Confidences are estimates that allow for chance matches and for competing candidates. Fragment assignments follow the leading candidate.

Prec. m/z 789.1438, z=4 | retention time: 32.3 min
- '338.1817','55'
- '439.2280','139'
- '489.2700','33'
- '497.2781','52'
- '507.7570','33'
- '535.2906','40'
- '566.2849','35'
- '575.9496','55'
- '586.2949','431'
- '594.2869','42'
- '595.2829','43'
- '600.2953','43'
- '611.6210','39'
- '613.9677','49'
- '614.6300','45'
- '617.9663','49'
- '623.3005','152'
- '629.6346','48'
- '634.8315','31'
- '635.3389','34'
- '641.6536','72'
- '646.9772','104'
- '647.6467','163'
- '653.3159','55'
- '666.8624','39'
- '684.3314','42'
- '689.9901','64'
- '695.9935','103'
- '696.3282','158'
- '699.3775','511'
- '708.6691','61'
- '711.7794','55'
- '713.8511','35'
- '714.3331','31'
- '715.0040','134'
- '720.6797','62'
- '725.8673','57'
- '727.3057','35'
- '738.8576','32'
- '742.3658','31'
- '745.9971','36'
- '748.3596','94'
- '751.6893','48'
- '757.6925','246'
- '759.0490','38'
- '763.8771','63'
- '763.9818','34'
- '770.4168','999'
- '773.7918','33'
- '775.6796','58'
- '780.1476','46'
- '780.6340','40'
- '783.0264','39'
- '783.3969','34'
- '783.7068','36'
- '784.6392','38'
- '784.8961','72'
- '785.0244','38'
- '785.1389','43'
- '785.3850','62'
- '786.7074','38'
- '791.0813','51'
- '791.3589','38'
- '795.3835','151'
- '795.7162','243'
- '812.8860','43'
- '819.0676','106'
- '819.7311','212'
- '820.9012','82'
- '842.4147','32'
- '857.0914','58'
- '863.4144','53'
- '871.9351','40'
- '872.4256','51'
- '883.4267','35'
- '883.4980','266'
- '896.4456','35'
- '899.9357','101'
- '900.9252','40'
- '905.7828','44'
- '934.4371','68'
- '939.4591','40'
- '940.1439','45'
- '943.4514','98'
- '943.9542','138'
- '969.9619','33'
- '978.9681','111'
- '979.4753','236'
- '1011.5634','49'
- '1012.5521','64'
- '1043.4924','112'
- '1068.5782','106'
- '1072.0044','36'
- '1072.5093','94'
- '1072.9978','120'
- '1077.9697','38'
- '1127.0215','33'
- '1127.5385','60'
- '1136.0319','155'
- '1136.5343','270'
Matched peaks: 338.1817 y2+ +YR, 439.2280 y3+ +T, 586.2949 y4+ +F, 699.3775 y5+ +L, 770.4168 y6+ +A, 883.4980 y7+ +I, 1011.5634 y8+ +Q, 1068.5782 y9+ +G, 634.8315 y11++ +AE, 684.3314 y20+++, 763.8771 b14++, 820.9012 b15++ +N, 899.9357 b17++ +TG, 600.2953 b17+++, 943.4514 b18++ +S, 978.9681 b19++ +A, 1043.4924 b20++ +E, 695.9935 b20+++, 1072.0044 b21++ +G, 715.0040 b21+++, 1136.0319 b22++ +Q, 757.6925 b22+++, 795.3835 b23+++ +I, 819.0676 b24+++ +A, 905.7828 b26+++ +LF, 939.4591 b27+++ +T, 934.4371 b18-H2O++, 969.9619 b19-H2O++, 1127.0215 b22-H2O++, 784.6392 p-H2O++++, 635.3389 y11++ M+1, 696.3282 b20+++ M+1, 784.8961 p-H2O++++ M+1, 795.7162 b23+++ M+1, 943.9542 b18++ M+1, 979.4753 b19++ M+1, 1136.5343 b22++ M+1
Putative peptide: EKKEEIFAQHGGATNTGSAEGQIALFTYR, probability 99%
Molecular formula: C138H213N39O46; Calculated monoisotopic mass: 3152.5527 Da; Matched intensity: 62%; From protein: Small ribosomal subunit protein uS15 (rpsO, A0A1G5B0E8); Residues the ladder does not order: E1-Q9, H10-T14, T16-G17, Y28-R29

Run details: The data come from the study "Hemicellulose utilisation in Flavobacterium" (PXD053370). Derived from Flavobacterium sp. F52. Enzyme used for proteolysis: trypsin. Instrument: Orbitrap Fusion.